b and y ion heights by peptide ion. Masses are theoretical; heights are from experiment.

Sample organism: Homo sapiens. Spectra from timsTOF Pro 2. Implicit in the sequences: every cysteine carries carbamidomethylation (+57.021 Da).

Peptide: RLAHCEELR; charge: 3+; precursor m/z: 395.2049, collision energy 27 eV
(270.192,52%) b2,
(288.203,35%) y2,
(341.230,91%) b3,
(417.246,51%) y3,
(478.288,28%) b4,
(546.288,100%) y4,
(706.319,58%) y5,
(914.415,57%) y7,
(1027.499,94%) y8

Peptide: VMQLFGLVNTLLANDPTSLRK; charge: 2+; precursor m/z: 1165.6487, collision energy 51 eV
(303.214,40%) y2,
(359.175,46%) b3,
(472.259,100%) b4,
(619.327,58%) b5,
(676.349,14%) b6,
(701.430,50%) y6,
(888.501,99%) b8,
(930.500,72%) y8,
(1103.592,38%) b10,
(1328.753,85%) y12,
(1442.796,49%) y13,
(1541.865,42%) y14

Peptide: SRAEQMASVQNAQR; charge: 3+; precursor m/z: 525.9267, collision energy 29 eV
(303.178,58%) y2,
(437.230,48%) y8(2+),
(488.258,42%) y4,
(544.761,67%) b10(2+),
(572.279,43%) b5,
(616.316,60%) y5,
(703.319,58%) b6,
(774.356,100%) b7,
(802.417,23%) y7,
(861.388,13%) b8,
(873.454,25%) y8,
(1088.515,13%) b10

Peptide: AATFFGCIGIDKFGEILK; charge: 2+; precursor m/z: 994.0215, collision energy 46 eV
(373.281,21%) y3,
(538.266,73%) b5,
(559.345,19%) y5,
(595.287,42%) b6,
(706.413,38%) y6,
(834.508,21%) y7,
(868.402,100%) b8,
(949.535,19%) y8,
(1038.508,63%) b10,
(1062.619,19%) y9,
(1119.641,52%) y10,
(1232.725,23%) y11,
(1392.755,65%) y12,
(1428.698,77%) b13,
(1449.777,90%) y13,
(1596.845,77%) y14,
(1614.762,48%) b15

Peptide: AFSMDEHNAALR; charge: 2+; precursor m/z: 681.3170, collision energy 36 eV
(219.113,30%) b2,
(288.203,32%) y2,
(306.145,46%) b3,
(359.240,34%) y3,
(430.277,19%) y4,
(544.320,100%) y5,
(552.212,7%) b5,
(681.379,58%) y6,
(810.422,15%) y7,
(925.449,41%) y8,
(1003.394,28%) b9,
(1056.489,38%) y9,
(1143.521,16%) y10,
(1187.515,7%) b11,
(1290.590,14%) y11

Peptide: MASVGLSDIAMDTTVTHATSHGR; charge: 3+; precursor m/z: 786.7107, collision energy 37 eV
(203.085,32%) b2,
(290.117,53%) b3,
(369.199,52%) y3,
(383.191,87%) y7(2+),
(446.207,34%) b5,
(456.231,61%) y4,
(557.279,100%) y5,
(559.291,12%) b6,
(584.297,47%) y11(2+),
(628.316,63%) y6,
(641.810,53%) y12(2+),
(646.323,60%) b7,
(707.331,44%) y13(2+),
(742.849,31%) y14(2+),
(765.375,40%) y7,
(799.391,29%) y15(2+),
(856.905,91%) y16(2+),
(866.423,28%) y8,
(900.421,90%) y17(2+),
(901.427,98%) b18(2+),
(956.963,31%) y18(2+),
(965.491,41%) y9,
(985.473,68%) y19(2+),
(1035.008,12%) y20(2+),
(1066.539,13%) y10,
(1078.524,23%) y21(2+),
(1167.587,49%) y11,
(1191.538,64%) b12,
(1282.613,13%) y12,
(1413.654,17%) y13,
(1484.691,11%) y14

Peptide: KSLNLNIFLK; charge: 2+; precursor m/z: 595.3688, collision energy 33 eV
(260.197,100%) y2,
(329.218,81%) b3,
(407.265,32%) y3,
(443.261,74%) b4,
(556.345,63%) b5,
(634.392,41%) y5,
(670.388,86%) b6,
(783.472,13%) b7,
(861.519,49%) y7,
(930.541,14%) b8,
(974.603,45%) y8,
(1043.625,29%) b9,
(1061.635,32%) y9